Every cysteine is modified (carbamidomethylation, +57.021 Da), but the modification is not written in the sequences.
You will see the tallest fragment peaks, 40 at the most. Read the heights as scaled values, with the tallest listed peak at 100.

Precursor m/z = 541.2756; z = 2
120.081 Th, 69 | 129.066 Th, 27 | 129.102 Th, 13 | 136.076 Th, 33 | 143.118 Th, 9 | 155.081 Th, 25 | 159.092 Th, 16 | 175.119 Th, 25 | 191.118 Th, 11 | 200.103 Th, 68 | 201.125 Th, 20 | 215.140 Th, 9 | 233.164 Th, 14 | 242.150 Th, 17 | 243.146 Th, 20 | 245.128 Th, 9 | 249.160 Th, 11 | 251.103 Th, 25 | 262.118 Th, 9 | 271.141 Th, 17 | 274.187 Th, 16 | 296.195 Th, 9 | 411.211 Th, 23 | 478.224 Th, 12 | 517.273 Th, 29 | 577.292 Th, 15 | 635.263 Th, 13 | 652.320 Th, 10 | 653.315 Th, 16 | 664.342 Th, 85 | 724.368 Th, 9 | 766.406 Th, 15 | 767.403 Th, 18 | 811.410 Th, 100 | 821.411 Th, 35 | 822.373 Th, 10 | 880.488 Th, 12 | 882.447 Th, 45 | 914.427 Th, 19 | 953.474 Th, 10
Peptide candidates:
* AGAAFFNEVR | high, 99%
Modifications: none; Chemical formula: C49H72N14O14; Theoretical neutral mass: 1080.5352 Da; Explained intensity: 54%; Bonds covered: 7 of 9; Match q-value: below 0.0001; Organism: Mus musculus; Precursor neutral mass: 1080.537 Da; Residues whose order the peaks leave open: A1-G2, N7-E8
Fragment matches: 175.119 y(1); 274.187 y(2); 517.273 y(4); 664.342 y(5); 811.410 y(6); 882.447 y(7); 129.066 b(2); 200.103 b(3); 271.141 b(4); 243.146 a(4); 262.118 internal-FN; 120.081 Imm-F

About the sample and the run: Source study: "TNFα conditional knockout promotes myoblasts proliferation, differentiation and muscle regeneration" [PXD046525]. The sample under study is from Mus musculus. Experimental condition: material: primary myoblasts; genotype: floxed control (Tnf flox); time: 2 days differentiation; extract: cytoplasmic protein fraction. Enzymatic digestion was performed using trypsin. The mass spectrometer used was Orbitrap Exploris 480, with HCD as the fragmentation method.